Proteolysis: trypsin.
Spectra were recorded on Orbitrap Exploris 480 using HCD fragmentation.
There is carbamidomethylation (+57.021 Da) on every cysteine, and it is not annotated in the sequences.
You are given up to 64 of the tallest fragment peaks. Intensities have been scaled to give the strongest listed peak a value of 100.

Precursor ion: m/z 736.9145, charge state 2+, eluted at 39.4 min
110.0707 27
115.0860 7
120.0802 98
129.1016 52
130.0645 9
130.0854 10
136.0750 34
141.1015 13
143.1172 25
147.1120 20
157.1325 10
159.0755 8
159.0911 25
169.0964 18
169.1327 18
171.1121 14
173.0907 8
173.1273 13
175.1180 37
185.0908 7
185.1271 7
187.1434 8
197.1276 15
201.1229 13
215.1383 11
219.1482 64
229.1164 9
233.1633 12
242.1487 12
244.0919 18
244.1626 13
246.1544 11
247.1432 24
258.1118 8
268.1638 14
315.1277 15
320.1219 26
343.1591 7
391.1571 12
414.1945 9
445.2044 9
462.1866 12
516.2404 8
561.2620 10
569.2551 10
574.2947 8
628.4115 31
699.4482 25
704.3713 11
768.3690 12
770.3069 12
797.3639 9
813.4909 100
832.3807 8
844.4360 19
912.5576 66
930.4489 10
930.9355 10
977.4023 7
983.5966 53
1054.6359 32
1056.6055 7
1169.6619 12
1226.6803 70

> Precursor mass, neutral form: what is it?
The value is 1471.814 Da, the product of (m/z − 1.00728) and 2.

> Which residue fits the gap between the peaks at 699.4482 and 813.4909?
Measured gap 114.0427 versus residue mass 114.0429: a match to asparagine (N).

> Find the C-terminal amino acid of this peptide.
Arginine, i.e. R.

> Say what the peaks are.
175.12 = y1, 628.41 = y6, 699.45 = y7, 813.49 = y8, 912.56 = y9, 983.60 = y10, 1054.64 = y11, 1169.66 = y12, 1226.68 = y13, 247.14 = b2, 561.26 = b6, 219.15 = a2, 143.12 = internal AV-CO, 171.11 = internal AV, 242.15 = internal AAV, 244.09 = internal GDA, 315.13 = internal GDAA, 320.12 = internal FGD, 391.16 = internal FGDA, 120.08 = Imm-F

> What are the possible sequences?
1. VFGDAAVNAGGIIIR (very strong)